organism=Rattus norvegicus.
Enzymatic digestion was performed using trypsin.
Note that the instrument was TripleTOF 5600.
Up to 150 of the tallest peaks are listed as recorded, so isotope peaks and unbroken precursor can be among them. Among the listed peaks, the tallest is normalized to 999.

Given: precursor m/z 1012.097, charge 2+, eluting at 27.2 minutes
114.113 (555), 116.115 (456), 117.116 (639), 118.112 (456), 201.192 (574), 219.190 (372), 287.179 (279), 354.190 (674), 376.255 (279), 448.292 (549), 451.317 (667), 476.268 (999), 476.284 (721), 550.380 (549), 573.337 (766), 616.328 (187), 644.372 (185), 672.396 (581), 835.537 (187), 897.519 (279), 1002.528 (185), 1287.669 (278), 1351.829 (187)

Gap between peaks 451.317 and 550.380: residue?
Subtraction gives 99.063, which matches the residue mass of valine (V) (99.068).

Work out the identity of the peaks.
y1 +K(itraq8) 451.317, y2 +V 550.380, y4 +VW 835.537, b2 +(itraq8)-GN 476.284, b3 +P 573.337, b4 +V 672.396, b6 +PQ 897.519, a2 448.292, reporter 114.113, reporter 116.115, reporter 117.116, reporter 118.112

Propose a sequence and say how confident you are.
(itraq8)-GNPVPQQYVWVK(itraq8)
Chance of being right: 99%
Alternative assignments: none

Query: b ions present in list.
b2, b3, b4 and b6.

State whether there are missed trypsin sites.
None.

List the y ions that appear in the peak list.
y1, y2 and y4.